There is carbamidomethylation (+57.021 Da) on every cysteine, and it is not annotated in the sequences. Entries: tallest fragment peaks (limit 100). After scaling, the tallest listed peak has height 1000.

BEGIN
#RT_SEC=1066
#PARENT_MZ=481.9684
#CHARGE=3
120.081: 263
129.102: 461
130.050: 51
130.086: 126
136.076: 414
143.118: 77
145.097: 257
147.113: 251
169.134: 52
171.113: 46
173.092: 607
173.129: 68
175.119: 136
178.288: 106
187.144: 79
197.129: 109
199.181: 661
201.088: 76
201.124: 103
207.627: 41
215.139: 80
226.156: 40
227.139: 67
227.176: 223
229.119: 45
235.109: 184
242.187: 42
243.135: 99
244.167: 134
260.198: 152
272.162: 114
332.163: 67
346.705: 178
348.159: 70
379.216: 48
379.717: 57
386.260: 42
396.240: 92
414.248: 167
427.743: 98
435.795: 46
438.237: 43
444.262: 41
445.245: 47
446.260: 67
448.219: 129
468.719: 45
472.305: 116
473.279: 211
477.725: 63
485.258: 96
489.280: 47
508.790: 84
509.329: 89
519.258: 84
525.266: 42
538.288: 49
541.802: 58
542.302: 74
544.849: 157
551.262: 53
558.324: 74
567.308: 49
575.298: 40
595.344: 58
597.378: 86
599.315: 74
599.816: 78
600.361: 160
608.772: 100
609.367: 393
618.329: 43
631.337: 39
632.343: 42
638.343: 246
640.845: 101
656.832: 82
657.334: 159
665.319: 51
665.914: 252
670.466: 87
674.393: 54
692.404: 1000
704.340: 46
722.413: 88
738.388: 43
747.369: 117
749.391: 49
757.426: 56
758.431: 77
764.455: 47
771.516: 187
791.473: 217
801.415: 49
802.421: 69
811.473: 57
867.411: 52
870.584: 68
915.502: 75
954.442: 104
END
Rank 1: ILEAFVTGLKKPK
Confidence: 0.99
Chemical formula: C69H118N16O17 | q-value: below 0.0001 | Precursor neutral mass: 1442.883 Da
What each peak is: 147.113 is y(1); 244.167 is y(2); 670.466 is y(6); 771.516 is y(7); 386.260 is y(7)^2; 870.584 is y(8); 435.795 is y(8)^2; 509.329 is y(9)^2; 544.849 is y(10)^2; 609.367 is y(11)^2; 665.914 is y(12)^2; 227.176 is b(2); 129.102 is y(1)-H2O; 130.086 is y(1)-NH3; 226.156 is y(2)-H2O; 227.139 is y(2)-NH3; 600.361 is y(11)-H2O^2; 199.181 is a(2); 272.162 is int. TGL; 348.159 is int. EAF; 120.081 is immonium F

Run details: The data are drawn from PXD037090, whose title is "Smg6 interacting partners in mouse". In terms of species, the sample is from Mus musculus. Conditions of this sample: material: chromatoid body from testis; genotype: control (Smg6 floxed, Ngn3-Cre negative); extract: DDX4 immunoprecipitation (chromatoid body isolation). Digested with trypsin. Mass spectrometer LTQ Orbitrap Elite, fragmentation HCD.